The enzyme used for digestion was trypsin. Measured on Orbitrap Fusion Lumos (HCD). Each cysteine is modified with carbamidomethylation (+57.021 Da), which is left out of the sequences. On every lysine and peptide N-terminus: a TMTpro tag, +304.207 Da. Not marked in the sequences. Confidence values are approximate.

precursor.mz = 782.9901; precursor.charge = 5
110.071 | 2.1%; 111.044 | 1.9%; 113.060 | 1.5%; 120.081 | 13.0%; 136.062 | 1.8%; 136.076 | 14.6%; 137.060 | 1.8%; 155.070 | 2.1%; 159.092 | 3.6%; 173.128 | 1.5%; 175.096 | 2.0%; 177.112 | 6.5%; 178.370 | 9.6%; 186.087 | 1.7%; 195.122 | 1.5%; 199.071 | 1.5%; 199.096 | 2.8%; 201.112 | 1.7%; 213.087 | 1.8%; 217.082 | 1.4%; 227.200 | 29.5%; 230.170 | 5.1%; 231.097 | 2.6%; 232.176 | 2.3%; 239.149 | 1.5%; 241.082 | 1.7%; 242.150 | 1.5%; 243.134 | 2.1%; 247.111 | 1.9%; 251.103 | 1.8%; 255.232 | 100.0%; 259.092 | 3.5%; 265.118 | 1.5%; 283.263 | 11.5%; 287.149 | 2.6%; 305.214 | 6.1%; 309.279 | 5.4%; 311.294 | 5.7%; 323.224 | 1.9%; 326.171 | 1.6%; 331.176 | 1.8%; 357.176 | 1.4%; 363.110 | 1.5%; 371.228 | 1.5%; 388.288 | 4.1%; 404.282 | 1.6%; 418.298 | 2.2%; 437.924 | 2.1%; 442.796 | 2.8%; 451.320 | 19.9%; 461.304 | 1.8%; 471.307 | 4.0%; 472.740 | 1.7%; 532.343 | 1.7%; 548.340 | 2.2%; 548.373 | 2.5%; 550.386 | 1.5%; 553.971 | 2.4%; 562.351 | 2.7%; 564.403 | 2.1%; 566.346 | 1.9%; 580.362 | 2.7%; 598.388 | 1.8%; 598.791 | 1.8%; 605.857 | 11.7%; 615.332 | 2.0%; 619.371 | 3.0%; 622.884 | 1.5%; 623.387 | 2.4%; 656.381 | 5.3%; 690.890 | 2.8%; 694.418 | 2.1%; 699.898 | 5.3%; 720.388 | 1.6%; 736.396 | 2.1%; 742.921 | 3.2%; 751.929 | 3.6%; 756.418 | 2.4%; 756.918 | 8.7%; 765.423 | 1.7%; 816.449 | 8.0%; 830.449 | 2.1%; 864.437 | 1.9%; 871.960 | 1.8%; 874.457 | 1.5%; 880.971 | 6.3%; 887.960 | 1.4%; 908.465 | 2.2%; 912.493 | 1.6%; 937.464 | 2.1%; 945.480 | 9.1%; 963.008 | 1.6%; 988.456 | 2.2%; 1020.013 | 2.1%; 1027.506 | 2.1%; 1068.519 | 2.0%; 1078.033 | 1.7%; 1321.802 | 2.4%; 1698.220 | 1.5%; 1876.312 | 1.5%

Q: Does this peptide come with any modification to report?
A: Reportable modification: yes; phosphorylation on S21.

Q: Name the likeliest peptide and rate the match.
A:
- FKGPGDTSNFDDYEEEEIRVS(+79.97)INEK (0.99)

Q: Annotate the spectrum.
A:
  451.32 y1
  580.36 y2
  615.33 y7²⁺
  736.40 y9²⁺
  442.80 b2²⁺
  471.31 b3²⁺
  548.34 b5²⁺
  605.86 b6²⁺
  656.38 b7²⁺
  699.90 b8²⁺
  756.92 b9²⁺
  830.45 b10²⁺
  887.96 b11²⁺
  945.48 b12²⁺
  562.35 y2-H2O
  566.35 y7-H3PO4²⁺
  622.88 y8-H3PO4²⁺
  751.93 y10-H3PO4²⁺
  816.45 y11-H3PO4²⁺
  880.97 y12-H3PO4²⁺
  1020.01 y14-H3PO4²⁺
  690.89 b8-H2O²⁺
  357.18 internal INE
  120.08 imm. F
  136.08 imm. Y
  305.21 whole tag

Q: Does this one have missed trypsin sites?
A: 2: after K2 and R19.

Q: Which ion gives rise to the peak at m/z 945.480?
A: Peak at m/z 945.480, assigned b12²⁺: the first 12 residues (FKGPGDTSNFDD), charge 2+.

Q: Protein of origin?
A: cAMP-dependent protein kinase catalytic subunit alpha (Prkaca, P05132), residues 319 to 343.

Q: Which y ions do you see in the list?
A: y1, y2, y7 and y9.